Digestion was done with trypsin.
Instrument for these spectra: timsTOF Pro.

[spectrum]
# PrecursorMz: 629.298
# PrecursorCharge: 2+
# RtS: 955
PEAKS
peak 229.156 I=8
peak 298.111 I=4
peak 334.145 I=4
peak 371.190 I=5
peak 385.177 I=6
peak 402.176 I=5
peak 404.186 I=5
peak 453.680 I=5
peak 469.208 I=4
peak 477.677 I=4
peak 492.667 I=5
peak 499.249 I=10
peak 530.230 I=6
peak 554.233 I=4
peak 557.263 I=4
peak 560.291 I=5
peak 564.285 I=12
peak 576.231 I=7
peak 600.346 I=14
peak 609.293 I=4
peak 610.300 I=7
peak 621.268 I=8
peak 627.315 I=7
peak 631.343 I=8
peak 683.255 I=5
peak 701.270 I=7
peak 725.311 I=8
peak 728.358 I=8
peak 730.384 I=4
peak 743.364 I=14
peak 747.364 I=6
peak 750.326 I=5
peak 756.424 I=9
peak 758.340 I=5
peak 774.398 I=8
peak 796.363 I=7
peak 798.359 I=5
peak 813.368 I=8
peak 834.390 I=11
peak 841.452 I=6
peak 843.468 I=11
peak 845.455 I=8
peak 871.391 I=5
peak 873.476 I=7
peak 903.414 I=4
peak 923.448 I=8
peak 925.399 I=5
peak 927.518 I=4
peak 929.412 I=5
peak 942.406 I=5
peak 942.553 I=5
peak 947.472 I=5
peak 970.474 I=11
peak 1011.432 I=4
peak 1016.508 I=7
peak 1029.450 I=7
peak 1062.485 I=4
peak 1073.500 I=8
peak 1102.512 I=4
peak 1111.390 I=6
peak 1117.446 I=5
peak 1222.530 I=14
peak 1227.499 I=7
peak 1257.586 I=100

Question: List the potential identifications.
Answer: ELQQQDAESPL
Probability correct: 99%

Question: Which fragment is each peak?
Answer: 229.156 = y2, 371.190 = b3, 499.249 = b4, 627.315 = b5, 813.368 = b7, 942.406 = b8, 1029.450 = b9, 609.293 = b5-H2O, 725.311 = b6-NH3, 796.363 = b7-NH3, 925.399 = b8-NH3, 1011.432 = b9-H2O, 1257.586 = p

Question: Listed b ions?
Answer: b3, b4, b5, b7, b8 and b9.

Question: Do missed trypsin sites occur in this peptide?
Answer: Zero.